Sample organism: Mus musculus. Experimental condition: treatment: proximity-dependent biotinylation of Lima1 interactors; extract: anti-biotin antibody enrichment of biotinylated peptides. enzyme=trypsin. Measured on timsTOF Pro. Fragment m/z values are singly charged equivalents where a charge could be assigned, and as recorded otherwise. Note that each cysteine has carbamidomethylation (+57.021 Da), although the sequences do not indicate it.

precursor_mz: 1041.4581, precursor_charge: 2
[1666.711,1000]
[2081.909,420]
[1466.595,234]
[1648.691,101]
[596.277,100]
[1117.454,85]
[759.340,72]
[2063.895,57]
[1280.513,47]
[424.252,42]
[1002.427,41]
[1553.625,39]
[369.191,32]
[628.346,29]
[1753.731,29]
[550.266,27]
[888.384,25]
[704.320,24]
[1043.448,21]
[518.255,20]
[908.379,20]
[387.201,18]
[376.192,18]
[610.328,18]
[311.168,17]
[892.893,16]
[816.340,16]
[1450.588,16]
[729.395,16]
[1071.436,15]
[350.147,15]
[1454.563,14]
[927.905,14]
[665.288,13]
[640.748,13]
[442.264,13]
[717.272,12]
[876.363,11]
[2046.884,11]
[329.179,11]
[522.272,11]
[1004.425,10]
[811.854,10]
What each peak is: y4 = 518.255, y6 +GE = 704.320, y8 +GD = 876.363, y9 +Q = 1004.425, y13 = 1454.563, y15 +LW = 1753.731, y16^2 +T = 927.905, b3 +NLT = 329.179, b4 +L = 442.264, b5 +W = 628.346, b6 +T = 729.395, b3-H2O = 311.168, b4-H2O = 424.252, b5-H2O = 610.328, precursor = 2081.909
Candidate: NLTLWTSDM(+15.99)QGDGEEQNK
Match confidence: 0.90
Alternatives: none
PTMs: oxidation on M9
Error: +0.4 ppm
Backbone bonds with an ion: 9 of 17
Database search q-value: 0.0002
Source protein: 14-3-3 protein epsilon (Ywhae, P62259)
Taxon: Mus musculus
Specificity: one end was not made by the enzyme
Residues the ladder does not order: N1-L2, S7-M9, G11-D12, G13-E14, E15-K18